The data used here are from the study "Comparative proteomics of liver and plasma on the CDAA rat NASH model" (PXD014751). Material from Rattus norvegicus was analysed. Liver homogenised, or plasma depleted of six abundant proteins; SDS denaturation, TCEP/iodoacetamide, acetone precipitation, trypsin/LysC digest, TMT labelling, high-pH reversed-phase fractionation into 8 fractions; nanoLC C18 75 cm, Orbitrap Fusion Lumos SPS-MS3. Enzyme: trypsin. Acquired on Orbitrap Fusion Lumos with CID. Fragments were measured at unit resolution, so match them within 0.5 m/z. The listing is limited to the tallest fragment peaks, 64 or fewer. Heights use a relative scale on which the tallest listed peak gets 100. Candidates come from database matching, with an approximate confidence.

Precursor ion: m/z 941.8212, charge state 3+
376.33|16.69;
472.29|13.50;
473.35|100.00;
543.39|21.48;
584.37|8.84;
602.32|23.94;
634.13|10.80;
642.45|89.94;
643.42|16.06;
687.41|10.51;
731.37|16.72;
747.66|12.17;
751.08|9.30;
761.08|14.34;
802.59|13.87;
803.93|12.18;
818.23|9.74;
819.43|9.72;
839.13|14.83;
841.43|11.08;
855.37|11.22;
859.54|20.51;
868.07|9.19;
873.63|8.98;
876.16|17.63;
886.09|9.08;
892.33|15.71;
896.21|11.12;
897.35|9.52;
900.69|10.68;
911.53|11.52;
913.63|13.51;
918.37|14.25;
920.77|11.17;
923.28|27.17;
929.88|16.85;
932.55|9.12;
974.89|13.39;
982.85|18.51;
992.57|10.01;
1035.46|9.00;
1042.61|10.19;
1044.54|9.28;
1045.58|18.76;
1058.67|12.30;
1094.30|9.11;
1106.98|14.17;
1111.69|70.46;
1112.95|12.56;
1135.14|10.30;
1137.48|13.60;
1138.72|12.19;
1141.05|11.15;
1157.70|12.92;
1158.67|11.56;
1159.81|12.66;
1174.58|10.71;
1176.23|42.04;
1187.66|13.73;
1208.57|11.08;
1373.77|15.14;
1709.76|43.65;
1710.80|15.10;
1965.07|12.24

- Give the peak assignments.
  376.33 y1, 473.35 y2, 602.32 y3, 731.37 y4, 859.54 y5, 1045.58 y6, 1174.58 y7, 992.57 y13++, 1141.05 y16++, 543.39 b3, 642.45 b4, 911.53 b7, 1058.67 b8, 1187.66 b9, 1373.77 b10, 687.41 b10++, 761.08 b11++, 1965.07 b14, 1111.69 b16++, 1176.23 b17++, 584.37 y3-H2O, 841.43 y5-H2O, 643.42 b4 iso1

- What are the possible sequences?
    [TMT6plex]-TVLVPTAFEWFEEWQEEPK[TMT6plex] [99%]